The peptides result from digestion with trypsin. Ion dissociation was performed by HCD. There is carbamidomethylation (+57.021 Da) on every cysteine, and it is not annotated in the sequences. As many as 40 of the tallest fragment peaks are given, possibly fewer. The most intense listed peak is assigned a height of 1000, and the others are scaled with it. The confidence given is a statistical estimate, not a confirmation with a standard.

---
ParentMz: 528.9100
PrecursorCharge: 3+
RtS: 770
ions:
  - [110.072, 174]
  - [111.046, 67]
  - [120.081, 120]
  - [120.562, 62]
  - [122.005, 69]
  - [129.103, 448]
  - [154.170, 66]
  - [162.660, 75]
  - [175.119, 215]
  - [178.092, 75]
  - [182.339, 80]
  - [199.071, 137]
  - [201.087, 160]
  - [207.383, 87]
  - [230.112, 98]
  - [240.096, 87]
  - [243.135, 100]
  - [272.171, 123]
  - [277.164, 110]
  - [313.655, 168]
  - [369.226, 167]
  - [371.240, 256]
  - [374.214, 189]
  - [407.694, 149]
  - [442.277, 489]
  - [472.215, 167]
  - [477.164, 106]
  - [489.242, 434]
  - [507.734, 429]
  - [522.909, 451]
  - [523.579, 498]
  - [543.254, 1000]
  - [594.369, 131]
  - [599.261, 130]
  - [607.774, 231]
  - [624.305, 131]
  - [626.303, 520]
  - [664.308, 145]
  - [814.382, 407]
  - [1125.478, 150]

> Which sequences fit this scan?
QELEAAESTHDAQR (confidence 0.90)

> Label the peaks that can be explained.
543.254 is y10(2+); 626.303 is y5; 522.909 is precursor-18(3+); 489.242 is y4; 507.734 is y9(2+); 814.382 is y7; 607.774 is y11(2+); 175.119 is y1; 374.214 is y3; 110.072 is imm(H); 313.655 is y5(2+); 472.215 is y8(2+); 201.087 is int. EA; 407.694 is y7(2+); 624.305 is b6-18; 599.261 is y11-17(2+); 243.135 is int. EL; 230.112 is a2; 240.096 is b2-18